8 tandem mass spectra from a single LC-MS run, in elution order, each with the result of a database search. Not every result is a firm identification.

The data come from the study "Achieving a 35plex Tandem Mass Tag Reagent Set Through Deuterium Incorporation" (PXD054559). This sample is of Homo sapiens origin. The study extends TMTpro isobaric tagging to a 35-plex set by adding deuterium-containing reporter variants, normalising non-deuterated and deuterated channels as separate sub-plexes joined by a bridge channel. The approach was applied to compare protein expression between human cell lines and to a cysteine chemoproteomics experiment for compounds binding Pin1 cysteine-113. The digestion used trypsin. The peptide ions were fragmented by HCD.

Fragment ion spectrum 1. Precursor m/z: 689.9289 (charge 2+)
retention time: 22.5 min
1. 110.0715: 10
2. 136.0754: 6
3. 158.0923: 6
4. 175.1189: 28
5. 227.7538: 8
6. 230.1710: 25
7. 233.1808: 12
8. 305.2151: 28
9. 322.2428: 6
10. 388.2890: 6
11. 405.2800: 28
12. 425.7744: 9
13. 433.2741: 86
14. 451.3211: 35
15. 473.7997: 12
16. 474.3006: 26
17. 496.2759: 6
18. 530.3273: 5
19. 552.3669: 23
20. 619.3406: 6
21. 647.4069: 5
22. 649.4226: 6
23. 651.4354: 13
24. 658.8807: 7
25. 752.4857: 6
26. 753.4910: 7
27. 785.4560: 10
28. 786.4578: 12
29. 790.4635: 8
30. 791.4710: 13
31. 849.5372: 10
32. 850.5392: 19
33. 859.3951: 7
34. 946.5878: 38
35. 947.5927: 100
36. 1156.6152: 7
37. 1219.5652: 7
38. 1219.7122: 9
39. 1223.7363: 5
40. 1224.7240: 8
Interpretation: [TMTpro]-QPPTVTK[TMTpro], 95%
Peak identities:
cleaved tag	305.2151
a1+	405.2800
b1+	433.2741
y1+	451.3211
y6++	473.7997
PPTVT internal	496.2759
b2+	530.3273
y2+	552.3669
y3+	651.4354
y4+	752.4857
y5+	849.5372
y6+	946.5878

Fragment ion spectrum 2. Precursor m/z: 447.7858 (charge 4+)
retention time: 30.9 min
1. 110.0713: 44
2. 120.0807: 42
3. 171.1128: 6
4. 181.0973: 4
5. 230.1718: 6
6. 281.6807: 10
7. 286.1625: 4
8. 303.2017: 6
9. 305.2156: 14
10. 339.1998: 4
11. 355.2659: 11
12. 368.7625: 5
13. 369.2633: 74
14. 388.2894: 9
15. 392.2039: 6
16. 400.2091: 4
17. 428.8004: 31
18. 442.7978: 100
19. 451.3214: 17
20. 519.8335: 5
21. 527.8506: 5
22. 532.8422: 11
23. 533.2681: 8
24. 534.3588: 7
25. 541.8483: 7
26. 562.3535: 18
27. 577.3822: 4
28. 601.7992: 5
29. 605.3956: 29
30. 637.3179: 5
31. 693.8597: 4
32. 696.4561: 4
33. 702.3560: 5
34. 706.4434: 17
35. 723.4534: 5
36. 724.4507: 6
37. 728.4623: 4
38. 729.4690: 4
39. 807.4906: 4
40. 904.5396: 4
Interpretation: [TMTpro]-FK[TMTpro]PDLQK[TMTpro], 40%; else [TMTpro]-FK[TMTpro]EGIPGK[TMTpro], 20%
Another sequence also explains some of the peaks.
Peak identities (best match):
Imm-F	120.0807
y2-NH3++	281.6807
cleaved tag	305.2156
b2++	442.7978
y1+	451.3214
y2-NH3+	562.3535
y4+	807.4906
y5+	904.5396

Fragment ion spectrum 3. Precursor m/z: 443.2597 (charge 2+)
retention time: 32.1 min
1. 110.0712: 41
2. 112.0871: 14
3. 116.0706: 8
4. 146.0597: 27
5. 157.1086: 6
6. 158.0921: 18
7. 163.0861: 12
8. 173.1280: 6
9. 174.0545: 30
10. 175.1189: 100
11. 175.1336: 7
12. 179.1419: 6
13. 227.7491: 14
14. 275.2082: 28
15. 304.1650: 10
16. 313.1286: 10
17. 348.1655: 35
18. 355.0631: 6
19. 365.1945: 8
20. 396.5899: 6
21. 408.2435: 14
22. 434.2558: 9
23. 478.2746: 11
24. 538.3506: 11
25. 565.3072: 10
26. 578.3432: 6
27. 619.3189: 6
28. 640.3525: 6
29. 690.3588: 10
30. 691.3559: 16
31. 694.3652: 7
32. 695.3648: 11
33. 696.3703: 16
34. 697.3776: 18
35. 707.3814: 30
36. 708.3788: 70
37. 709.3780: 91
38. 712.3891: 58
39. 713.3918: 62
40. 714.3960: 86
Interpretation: no confident match

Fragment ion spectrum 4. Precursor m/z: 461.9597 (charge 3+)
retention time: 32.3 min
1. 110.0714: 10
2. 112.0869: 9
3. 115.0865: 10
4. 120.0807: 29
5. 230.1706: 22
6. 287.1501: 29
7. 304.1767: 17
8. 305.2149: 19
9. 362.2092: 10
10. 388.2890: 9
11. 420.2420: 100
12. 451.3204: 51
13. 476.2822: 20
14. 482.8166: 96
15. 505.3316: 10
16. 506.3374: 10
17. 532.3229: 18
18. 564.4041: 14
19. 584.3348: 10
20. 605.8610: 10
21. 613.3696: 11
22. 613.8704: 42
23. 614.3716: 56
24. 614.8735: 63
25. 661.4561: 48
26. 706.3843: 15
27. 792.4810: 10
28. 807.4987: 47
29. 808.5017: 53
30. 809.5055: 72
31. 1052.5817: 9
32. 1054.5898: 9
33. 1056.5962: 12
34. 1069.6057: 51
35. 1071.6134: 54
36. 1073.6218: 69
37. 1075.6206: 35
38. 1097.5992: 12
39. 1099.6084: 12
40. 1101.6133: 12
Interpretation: [TMTpro]-PSPHPIK[TMTpro], 55%
Peak identities:
Imm-H	110.0714
cleaved tag	305.2149
b4++	362.2092
y1+	451.3204
y2+	564.4041
y3+	661.4561

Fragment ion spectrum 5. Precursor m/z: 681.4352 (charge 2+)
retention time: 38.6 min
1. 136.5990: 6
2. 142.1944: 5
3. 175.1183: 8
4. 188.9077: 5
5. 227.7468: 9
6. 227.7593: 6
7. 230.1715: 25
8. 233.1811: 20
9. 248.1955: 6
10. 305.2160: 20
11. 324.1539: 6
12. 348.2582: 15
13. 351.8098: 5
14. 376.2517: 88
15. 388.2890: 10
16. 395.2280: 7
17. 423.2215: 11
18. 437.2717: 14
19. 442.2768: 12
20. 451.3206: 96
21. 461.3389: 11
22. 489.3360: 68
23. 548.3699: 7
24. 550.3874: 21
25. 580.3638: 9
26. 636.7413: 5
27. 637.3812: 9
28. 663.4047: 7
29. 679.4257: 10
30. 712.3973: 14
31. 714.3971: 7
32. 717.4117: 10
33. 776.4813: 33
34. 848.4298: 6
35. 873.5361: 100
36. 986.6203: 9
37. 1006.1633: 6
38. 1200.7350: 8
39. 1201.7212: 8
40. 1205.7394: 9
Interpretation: [TMTpro]-ALPPEVK[TMTpro], 95%
Peak identities:
cleaved tag	305.2160
PPE internal	324.1539
a1+	348.2582
b1+	376.2517
PPEV internal	423.2215
y5++	437.2717
y1+	451.3206
a2+	461.3389
b2+	489.3360
y2+	550.3874
y3+	679.4257
y4+	776.4813
y5+	873.5361
y6+	986.6203

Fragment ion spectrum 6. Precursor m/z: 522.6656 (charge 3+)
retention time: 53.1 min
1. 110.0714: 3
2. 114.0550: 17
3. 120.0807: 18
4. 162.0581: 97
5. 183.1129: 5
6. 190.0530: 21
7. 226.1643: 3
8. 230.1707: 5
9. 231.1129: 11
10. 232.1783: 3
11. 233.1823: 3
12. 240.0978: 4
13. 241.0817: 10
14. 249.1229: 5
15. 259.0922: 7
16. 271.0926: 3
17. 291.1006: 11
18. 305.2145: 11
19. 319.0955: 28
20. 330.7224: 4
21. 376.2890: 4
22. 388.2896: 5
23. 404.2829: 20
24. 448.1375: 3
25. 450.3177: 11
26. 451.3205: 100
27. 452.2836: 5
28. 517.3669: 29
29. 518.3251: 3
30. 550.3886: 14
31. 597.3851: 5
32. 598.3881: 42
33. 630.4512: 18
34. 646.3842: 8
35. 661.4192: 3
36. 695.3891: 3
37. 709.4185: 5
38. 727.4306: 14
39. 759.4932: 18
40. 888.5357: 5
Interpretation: [TMTpro]-VLLEEQVK[TMTpro], 95%
Peak identities:
y1++	226.1643
cleaved tag	305.2145
a1+	376.2890
b1+	404.2829
y1+	451.3205
b2+	517.3669
y2+	550.3886
b3+	630.4512
y3-NH3+	661.4192
b4+	759.4932
b5+	888.5357

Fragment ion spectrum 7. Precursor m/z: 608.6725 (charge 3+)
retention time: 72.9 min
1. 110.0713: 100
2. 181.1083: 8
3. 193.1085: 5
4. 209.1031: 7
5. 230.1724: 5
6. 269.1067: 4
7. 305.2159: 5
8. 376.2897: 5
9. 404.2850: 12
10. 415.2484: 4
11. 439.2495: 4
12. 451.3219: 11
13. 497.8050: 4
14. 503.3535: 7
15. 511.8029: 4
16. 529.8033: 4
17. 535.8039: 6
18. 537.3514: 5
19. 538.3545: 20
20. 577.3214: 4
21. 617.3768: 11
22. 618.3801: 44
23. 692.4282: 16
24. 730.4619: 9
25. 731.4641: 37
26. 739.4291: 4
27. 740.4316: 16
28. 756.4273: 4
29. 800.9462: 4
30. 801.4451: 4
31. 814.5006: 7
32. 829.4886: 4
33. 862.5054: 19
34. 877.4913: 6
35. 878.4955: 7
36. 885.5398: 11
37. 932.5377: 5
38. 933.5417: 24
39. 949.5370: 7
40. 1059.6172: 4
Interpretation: not identified

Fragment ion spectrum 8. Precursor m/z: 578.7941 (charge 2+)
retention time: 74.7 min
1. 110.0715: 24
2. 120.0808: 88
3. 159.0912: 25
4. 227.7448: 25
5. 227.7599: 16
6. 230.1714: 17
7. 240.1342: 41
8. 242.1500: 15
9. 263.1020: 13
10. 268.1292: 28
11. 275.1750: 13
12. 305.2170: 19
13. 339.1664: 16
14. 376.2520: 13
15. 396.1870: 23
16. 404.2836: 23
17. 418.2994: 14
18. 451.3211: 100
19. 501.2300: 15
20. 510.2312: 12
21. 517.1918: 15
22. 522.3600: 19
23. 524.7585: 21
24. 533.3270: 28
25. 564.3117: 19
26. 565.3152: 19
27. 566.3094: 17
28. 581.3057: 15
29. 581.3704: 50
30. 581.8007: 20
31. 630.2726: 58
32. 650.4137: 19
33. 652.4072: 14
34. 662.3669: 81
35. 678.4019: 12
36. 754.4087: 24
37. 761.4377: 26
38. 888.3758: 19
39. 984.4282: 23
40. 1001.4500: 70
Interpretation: no peptide assigned